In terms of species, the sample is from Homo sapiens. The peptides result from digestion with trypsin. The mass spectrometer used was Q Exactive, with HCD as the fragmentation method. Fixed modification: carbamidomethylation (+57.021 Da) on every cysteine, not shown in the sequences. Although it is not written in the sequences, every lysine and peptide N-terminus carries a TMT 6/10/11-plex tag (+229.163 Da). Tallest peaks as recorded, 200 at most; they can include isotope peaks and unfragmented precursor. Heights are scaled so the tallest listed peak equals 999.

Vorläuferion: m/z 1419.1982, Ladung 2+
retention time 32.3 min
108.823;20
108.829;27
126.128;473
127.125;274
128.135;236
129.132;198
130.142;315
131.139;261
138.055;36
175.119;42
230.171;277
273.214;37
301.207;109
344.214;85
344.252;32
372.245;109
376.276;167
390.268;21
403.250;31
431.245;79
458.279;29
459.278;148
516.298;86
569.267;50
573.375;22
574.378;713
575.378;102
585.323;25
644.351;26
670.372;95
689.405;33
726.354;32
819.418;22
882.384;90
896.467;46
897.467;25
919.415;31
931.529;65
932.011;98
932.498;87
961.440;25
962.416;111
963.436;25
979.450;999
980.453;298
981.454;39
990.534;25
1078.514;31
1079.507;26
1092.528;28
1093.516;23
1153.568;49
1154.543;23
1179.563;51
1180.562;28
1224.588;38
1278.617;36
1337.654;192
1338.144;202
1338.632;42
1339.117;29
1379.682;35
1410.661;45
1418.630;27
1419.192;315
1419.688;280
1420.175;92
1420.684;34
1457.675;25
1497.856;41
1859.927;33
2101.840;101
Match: AASGPGPEQEASFTVTVPPSEGSSYR
Conf.: confident
Alternative assignments: none found
Modified residues: only the fixed ones
Theoretical neutral mass: 2836.3718 Da
Precursor mass error: +3.5 ppm
Share of listed intensity explained: 65%
Bonds covered: 15 of 25
Measured neutral mass: 2836.382 Da
Matched peaks:
126.128  tag reporter
127.125  tag reporter
128.135  tag reporter
129.132  tag reporter
130.142  tag reporter
131.139  tag reporter
175.119  y1
230.171  intact tag
273.214  a1
301.207  b1
344.252  a2
372.245  b2
459.278  b3
516.298  b4
569.267  y5
670.372  b6
882.384  y8
896.467  b8
897.467  b8 isotope
961.440  y9-H2O
962.416  y9-NH3
979.450  y9
980.453  y9 isotope
981.454  y9 2nd isotope
1078.514  y10
1153.568  b10
1179.563  y11
1180.562  y11 isotope
1278.617  y12
1379.682  y13
1419.192  prec++
1419.688  prec++ isotope